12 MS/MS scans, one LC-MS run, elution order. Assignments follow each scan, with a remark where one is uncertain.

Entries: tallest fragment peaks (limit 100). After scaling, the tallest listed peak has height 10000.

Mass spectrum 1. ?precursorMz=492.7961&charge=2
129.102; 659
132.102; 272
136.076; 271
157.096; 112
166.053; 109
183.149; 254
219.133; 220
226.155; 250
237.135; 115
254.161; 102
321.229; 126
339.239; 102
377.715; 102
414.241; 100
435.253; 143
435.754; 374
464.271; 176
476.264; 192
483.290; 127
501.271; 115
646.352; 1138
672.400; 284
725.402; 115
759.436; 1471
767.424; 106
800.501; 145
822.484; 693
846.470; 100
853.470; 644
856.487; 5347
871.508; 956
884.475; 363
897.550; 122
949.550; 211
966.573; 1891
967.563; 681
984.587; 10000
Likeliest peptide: KPLGSRDVL
Conf.: high
PTMs: none
Chemical formula: C43H77N13O13
Intensity explained: 67%
Bonds covered: 6 of 8
Protein match: Tripeptidyl-peptidase 2 (TPP2, P29144)
Organism: Homo sapiens
Neutral mass: 983.578 Da
Fragment assignments: p = 984.587; y8 = 856.487; y7 = 759.436; y6 = 646.352; y1 = 132.102; b2 = 226.155; b5 = 483.290; b3-H2O = 321.229; b3 = 339.239; b7²⁺ = 377.715

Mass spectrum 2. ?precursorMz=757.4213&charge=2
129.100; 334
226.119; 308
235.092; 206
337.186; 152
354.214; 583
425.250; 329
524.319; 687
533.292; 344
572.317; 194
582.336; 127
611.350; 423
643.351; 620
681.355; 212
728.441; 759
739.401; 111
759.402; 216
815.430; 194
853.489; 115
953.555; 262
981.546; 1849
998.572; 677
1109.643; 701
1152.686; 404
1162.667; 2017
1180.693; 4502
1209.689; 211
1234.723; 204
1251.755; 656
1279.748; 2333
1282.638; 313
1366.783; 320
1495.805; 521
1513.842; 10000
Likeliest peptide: RNSLTALPQKAVSE
Conf.: very high
PTMs: none
Chemical formula: C64H112N20O22
Intensity explained: 88%
Bonds covered: 8 of 13
Protein match: Transforming growth factor beta activator LRRC33 (NRROS, Q86YC3)
Organism: Homo sapiens
Neutral mass: 1512.828 Da
Fragment assignments: p = 1513.842; b11 = 1180.693; b12 = 1279.748; b11-H2O = 1162.667; b9 = 981.546; b10 = 1109.643; int PQKAV = 524.319; a12 = 1251.755; b6 = 643.351; int PQK = 354.214; int PQKAVS = 611.350; a11 = 1152.686; y5 = 533.292; int PQKA = 425.250; b13 = 1366.783; int PQ = 226.119; a9 = 953.555; y2 = 235.092; b5 = 572.317; b11-NH3²⁺ = 582.336; b8 = 853.489; b7-NH3 = 739.401

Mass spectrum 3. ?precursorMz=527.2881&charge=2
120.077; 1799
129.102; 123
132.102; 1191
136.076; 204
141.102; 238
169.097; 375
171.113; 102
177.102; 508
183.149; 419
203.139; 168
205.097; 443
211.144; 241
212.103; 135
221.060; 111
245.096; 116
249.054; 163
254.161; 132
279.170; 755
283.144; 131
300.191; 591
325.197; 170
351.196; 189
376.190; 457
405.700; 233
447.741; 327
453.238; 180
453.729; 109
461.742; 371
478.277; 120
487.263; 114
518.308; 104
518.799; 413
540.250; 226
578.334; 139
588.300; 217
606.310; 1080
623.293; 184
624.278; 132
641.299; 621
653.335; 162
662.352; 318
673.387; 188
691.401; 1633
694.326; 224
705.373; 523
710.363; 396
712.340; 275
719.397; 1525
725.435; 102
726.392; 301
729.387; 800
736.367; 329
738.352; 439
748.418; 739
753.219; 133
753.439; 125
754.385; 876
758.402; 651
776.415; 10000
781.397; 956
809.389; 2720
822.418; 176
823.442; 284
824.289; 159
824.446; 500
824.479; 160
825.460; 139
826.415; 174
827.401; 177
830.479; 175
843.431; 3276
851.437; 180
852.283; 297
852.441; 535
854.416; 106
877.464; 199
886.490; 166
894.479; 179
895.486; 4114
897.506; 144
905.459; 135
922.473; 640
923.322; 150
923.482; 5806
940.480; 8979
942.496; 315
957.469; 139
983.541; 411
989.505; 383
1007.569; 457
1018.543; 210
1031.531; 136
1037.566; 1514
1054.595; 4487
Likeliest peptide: LPNGRDTPAL
Conf.: high
PTMs: none
Chemical formula: C45H76N14O15
Intensity explained: 28%
Bonds covered: 7 of 9
Protein match: Glycogen synthase kinase-3 beta (GSK3B, P49841)
Organism: Homo sapiens
Neutral mass: 1052.562 Da
Fragment assignments: y9 = 940.480; y8 = 843.431; y1 = 132.102; b7 = 754.385; y7 = 729.387; b9 = 922.473; int PNGRDT = 641.299; y3 = 300.191; a2 = 183.149; b9²⁺ = 461.742; b7-H2O = 736.367; a7 = 726.392; a8 = 823.442; b2 = 211.144; int PNGRD = 540.250; b8 = 851.437; a9 = 894.479; y2 = 203.139; b6 = 653.335

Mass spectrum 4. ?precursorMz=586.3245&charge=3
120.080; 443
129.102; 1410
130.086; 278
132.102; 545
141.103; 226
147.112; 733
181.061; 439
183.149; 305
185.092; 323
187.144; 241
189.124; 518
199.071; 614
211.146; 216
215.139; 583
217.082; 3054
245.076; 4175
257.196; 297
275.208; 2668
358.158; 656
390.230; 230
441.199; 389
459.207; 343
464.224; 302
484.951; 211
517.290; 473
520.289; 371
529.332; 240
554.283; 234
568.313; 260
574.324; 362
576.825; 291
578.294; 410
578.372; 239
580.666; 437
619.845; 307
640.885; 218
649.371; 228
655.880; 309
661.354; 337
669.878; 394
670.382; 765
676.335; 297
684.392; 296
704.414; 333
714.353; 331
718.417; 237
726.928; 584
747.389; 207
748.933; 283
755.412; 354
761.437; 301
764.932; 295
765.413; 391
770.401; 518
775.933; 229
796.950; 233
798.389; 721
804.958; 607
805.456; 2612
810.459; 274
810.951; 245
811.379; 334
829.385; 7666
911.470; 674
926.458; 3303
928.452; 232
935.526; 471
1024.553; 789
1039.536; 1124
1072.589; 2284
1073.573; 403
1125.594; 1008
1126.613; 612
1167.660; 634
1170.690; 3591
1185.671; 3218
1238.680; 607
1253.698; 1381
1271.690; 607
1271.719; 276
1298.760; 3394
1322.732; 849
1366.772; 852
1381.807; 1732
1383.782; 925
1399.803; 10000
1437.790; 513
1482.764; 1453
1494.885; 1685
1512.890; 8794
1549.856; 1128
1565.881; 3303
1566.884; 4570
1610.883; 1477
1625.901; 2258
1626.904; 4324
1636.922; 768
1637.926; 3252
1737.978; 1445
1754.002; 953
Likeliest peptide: DELTLLHLREFDKK
Conf.: very high
PTMs: none
Chemical formula: C79H129N21O24
Intensity explained: 42%
Bonds covered: 9 of 13
Protein match: Heat shock protein 75 kDa, mitochondrial (TRAP1, Q12931)
Organism: Homo sapiens
Neutral mass: 1755.952 Da
Fragment assignments: y11 = 1399.803; y12 = 1512.890; b2 = 245.076; y10 = 1298.760; y9 = 1185.671; a2 = 217.082; y2 = 275.208; y8 = 1072.589; y11-H2O = 1381.807; y12-H2O = 1494.885; b12 = 1482.764; y1-H2O = 129.102; y1 = 147.112; b3 = 358.158; y9-H2O = 1167.660; int LT = 215.139; b8 = 935.526; F immonium = 120.080; b4-H2O = 441.199; b4 = 459.207; y2-H2O = 257.196; y1-NH3 = 130.086; int LT-CO = 187.144; b5-H2O = 554.283; y3 = 390.230; y10-H2O²⁺ = 640.885

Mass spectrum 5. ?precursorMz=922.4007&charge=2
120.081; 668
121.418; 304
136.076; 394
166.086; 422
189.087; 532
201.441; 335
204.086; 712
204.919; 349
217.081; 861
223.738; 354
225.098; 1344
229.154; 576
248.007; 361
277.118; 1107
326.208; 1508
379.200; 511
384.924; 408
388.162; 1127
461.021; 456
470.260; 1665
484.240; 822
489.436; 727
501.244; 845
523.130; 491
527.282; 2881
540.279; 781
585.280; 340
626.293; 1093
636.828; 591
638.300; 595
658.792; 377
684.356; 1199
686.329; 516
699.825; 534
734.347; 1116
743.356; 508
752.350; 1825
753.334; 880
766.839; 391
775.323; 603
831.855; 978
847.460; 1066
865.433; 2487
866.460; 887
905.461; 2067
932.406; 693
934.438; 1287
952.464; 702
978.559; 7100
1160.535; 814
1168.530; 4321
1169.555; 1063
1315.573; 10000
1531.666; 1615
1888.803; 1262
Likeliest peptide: SHYIHNLSSEM[Oxidation]FSEF
Conf.: very high
PTMs: oxidation on M11
Chemical formula: C82H114N20O27S
Intensity explained: 43%
Bonds covered: 10 of 14
Protein match: Prolactin (PRL, P01236)
Organism: Homo sapiens
Neutral mass: 1842.787 Da
Fragment assignments: b11 = 1315.573; b10 = 1168.530; b7 = 865.433; b6 = 752.350; b13-H2O = 1531.666; b2 = 225.098; b3 = 388.162; y2-H2O = 277.118; int SE = 217.081; b4 = 501.244; b8 = 952.464; F immonium = 120.081; b5 = 638.300; int SE-CO = 189.087; y1 = 166.086; Y immonium = 136.076

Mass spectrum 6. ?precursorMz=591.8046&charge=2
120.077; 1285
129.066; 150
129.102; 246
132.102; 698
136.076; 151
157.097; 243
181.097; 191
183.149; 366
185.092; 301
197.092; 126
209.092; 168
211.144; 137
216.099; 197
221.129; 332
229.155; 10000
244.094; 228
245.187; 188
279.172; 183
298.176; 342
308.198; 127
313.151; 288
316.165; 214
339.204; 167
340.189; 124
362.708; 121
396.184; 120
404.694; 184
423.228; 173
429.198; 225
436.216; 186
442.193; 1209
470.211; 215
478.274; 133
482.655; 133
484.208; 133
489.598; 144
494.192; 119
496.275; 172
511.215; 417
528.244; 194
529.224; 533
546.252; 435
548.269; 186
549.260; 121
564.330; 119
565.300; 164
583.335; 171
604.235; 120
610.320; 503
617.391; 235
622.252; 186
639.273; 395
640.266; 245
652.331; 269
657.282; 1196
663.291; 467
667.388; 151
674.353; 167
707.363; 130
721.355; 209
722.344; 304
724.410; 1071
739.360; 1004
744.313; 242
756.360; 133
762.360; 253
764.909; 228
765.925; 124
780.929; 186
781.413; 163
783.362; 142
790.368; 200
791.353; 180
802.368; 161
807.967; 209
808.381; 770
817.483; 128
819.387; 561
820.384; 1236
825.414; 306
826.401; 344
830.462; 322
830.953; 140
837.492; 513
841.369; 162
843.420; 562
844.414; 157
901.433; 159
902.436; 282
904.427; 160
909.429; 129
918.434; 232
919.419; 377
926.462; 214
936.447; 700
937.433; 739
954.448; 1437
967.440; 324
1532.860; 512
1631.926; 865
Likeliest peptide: SPLPTNESQPL
Conf.: very high
PTMs: none
Chemical formula: C51H83N13O19
Intensity explained: 52%
Bonds covered: 8 of 10
Protein match: BCAS3 microtubule associated cell migration factor (BCAS3, Q9H6U6)
Organism: Homo sapiens
Neutral mass: 1181.595 Da
Fragment assignments: y2 = 229.155; b9 = 954.448; int PTNE = 442.193; int PTNESQ = 657.282; b7 = 739.360; b8-H2O = 808.381; b9-NH3 = 937.433; b9-H2O = 936.447; y1 = 132.102; int PTNES = 529.224; b6 = 610.320; b8 = 826.401; b3 = 298.176; b2 = 185.092; int PTN = 313.151; int PLPTNE = 652.331; a2 = 157.097; int NE = 244.094; a9 = 926.462; b7-H2O = 721.355; int TN = 216.099; b5 = 496.275; y3-H2O = 339.204; y2-H2O = 211.144; int PLP = 308.198; y3-NH3 = 340.189

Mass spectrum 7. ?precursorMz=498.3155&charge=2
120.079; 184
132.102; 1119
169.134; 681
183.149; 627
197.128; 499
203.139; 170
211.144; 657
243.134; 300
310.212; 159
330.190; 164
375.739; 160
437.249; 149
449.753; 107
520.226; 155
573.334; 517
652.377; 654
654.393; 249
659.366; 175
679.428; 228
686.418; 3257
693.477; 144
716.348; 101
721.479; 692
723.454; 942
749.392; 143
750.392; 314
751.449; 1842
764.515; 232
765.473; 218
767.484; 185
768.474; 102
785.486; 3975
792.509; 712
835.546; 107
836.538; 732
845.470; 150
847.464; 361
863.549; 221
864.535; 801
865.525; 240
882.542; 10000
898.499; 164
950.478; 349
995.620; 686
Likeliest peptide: LPVLREGVL
Conf.: high
Also possible: LPVLADRVI - very low
PTMs: none
Chemical formula: C46H82N12O12
Intensity explained: 73%
Bonds covered: 5 of 8
Protein match: Stalled ribosome sensor GCN1 (GCN1, Q92616)
Organism: Homo sapiens
Neutral mass: 994.616 Da
Fragment assignments for the first candidate: y8 = 882.542; y7 = 785.486; y6 = 686.418; y1 = 132.102; b8 = 864.535; a8 = 836.538; p = 995.620; int PV-CO = 169.134; b2 = 211.144; int PVLREG = 652.377; a2 = 183.149; y5 = 573.334; int PV = 197.128; y7-H2O = 767.484; b3 = 310.212

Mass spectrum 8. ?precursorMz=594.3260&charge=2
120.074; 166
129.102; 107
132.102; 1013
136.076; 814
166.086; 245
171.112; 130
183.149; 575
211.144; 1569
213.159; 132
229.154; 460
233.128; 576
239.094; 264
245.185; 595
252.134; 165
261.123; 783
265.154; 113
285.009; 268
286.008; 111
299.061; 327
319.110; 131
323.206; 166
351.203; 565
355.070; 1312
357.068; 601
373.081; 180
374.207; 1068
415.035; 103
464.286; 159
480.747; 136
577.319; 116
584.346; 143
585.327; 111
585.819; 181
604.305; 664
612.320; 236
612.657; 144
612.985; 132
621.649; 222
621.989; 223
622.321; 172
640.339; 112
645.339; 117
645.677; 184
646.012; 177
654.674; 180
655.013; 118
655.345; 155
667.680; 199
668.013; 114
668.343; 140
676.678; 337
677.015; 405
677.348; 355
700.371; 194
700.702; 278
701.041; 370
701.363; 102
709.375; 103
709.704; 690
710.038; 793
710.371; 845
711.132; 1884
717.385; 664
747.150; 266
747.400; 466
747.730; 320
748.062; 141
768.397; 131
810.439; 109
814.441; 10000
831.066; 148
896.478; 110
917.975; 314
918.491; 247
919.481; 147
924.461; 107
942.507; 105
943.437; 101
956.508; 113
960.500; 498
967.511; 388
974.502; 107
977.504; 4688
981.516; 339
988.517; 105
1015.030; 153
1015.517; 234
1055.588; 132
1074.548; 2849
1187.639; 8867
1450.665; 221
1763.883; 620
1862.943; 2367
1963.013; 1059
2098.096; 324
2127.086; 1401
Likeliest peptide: LPYPLGSRDGL
Conf.: very high
PTMs: none
Chemical formula: C54H86N14O16
Intensity explained: 57%
Bonds covered: 6 of 10
Protein match: Plexin-B2 (PLXNB2, O15031)
Organism: Homo sapiens
Neutral mass: 1186.637 Da
Fragment assignments: y8 = 814.441; p = 1187.639; y9 = 977.504; y10 = 1074.548; b2 = 211.144; b3 = 374.207; y1 = 132.102; Y immonium = 136.076; int PY = 261.123; y6 = 604.305; y7 = 717.385; int PY-CO = 233.128; a2 = 183.149; b9-H2O = 981.516; b5 = 584.346; y9-NH3²⁺ = 480.747; y2-H2O = 171.112

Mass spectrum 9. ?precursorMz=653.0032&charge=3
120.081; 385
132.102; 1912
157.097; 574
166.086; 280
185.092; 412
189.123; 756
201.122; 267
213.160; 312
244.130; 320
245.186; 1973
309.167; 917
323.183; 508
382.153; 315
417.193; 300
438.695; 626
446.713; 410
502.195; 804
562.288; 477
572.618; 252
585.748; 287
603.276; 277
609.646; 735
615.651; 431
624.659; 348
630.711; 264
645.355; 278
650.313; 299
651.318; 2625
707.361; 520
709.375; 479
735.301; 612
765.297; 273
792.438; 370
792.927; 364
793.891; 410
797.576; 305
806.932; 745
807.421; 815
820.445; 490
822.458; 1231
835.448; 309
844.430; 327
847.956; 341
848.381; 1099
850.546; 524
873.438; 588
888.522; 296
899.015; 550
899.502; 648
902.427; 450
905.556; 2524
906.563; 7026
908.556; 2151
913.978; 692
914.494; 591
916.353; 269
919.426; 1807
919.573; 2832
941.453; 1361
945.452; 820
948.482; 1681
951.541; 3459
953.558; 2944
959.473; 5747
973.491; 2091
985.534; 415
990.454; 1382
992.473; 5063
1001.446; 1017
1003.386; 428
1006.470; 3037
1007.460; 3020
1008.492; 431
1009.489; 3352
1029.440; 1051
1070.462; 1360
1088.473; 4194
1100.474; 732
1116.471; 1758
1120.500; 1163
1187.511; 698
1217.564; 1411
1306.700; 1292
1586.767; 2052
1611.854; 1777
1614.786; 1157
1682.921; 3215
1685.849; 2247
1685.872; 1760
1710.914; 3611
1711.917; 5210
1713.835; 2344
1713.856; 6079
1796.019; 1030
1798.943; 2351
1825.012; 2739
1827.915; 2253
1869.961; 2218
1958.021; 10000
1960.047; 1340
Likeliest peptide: unassigned
Neutral mass: 1955.988 Da

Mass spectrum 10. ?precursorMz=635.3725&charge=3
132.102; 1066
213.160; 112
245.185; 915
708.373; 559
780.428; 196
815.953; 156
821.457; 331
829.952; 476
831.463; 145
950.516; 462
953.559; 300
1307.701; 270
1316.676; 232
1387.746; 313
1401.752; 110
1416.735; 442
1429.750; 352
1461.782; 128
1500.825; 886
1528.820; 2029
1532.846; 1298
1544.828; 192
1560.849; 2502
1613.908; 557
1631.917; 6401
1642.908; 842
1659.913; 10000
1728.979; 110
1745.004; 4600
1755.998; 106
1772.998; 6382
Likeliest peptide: not identified
Neutral mass: 1903.096 Da

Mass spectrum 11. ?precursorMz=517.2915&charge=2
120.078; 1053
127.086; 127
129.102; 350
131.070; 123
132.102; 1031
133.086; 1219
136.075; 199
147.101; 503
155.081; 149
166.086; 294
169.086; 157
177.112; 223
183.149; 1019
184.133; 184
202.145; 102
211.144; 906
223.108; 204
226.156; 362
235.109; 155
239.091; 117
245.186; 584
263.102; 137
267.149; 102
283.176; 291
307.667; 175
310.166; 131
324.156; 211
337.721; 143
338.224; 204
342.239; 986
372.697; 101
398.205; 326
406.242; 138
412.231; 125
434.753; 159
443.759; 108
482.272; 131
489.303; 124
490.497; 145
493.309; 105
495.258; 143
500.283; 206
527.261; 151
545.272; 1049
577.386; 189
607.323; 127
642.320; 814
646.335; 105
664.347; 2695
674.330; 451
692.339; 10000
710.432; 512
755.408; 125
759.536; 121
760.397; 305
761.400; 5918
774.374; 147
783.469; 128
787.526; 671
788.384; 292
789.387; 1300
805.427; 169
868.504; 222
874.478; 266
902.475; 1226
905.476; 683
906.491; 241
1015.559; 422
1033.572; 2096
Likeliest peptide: GPKDFFPLL
Conf.: very high
PTMs: none
Chemical formula: C52H76N10O12
Intensity explained: 74%
Bonds covered: 7 of 8
Protein match: Transmembrane protein 214 (TMEM214, Q6NUQ4)
Organism: Homo sapiens
Neutral mass: 1032.568 Da
Fragment assignments: b6 = 692.339; a7 = 761.400; a6 = 664.347; p = 1033.572; b7 = 789.387; b8 = 902.475; F immonium = 120.078; b5 = 545.272; y1 = 132.102; int PL-CO = 183.149; y3 = 342.239; int PL = 211.144; y2 = 245.186; b6-H2O = 674.330; int PK = 226.156; b4 = 398.205; b3 = 283.176; a8 = 874.478; int DF-CO = 235.109; b5-H2O = 527.261; b2 = 155.081; int DF = 263.102; a2 = 127.086; y4 = 489.303

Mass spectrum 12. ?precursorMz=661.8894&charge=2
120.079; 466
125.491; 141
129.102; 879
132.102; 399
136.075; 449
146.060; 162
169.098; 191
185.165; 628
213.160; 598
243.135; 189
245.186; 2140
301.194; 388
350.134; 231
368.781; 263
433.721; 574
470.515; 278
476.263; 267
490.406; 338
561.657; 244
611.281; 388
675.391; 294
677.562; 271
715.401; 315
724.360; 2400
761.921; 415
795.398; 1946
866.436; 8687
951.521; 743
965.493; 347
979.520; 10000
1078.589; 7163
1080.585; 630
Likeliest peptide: TGDLSHLAAIVIL
Conf.: high
PTMs: none
Chemical formula: C60H103N15O18
Intensity explained: 84%
Bonds covered: 7 of 12
Protein match: ER lumen protein-retaining receptor 2 (KDELR2, P33947)
Organism: Homo sapiens
Neutral mass: 1321.764 Da
Fragment assignments: b10 = 979.520; b9 = 866.436; b11 = 1078.589; b7 = 724.360; y2 = 245.186; b8 = 795.398; a10 = 951.521; int IV-CO = 185.165; int IV = 213.160; b9²⁺ = 433.721; y1 = 132.102; b6 = 611.281

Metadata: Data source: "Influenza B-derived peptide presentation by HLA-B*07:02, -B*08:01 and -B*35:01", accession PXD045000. Organism: Homo sapiens. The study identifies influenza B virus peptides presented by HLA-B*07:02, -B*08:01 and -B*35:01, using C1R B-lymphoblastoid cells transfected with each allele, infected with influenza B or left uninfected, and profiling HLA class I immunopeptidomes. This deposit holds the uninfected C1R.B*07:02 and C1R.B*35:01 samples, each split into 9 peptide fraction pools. The sample: strain: C1R.B*07:02; material: B-lymphoblastoid cells; genotype: transfected with HLA-B*07:02; treatment: uninfected; extract: HLA class I peptides immunopurified with W6/32 antibody; fraction: pool 3. Protease digestion: not performed. Mass spectrometer used: Q Exactive.